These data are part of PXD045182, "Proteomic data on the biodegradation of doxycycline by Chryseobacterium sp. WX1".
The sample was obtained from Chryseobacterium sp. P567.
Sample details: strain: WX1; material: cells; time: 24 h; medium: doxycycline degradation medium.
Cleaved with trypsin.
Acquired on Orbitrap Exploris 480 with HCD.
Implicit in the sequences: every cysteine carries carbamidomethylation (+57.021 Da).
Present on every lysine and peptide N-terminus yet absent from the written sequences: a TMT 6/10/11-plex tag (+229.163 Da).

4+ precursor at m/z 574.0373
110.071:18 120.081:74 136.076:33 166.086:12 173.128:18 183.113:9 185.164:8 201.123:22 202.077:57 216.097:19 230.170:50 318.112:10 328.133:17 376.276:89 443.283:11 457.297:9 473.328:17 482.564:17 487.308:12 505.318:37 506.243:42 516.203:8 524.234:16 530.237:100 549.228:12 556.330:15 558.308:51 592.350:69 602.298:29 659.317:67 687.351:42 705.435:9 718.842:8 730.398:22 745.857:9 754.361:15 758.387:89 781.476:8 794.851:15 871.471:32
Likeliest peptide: VNDEVASQLSYDISEK and a calcium ion in place of two protons (+37.947 Da), position not fixed by the fragments (prob. 90%)
Peaks accounted for: 136.08 (imm. Y); 230.17 (whole tag); 376.28 (y1); 443.28 (b2); 487.31 (y2-H2O); 505.32 (y2); 558.31 (b3); 592.35 (y3); 602.30 (y8-H2O++); 687.35 (b4); 705.44 (y4); 718.84 (y10++); 754.36 (y11++)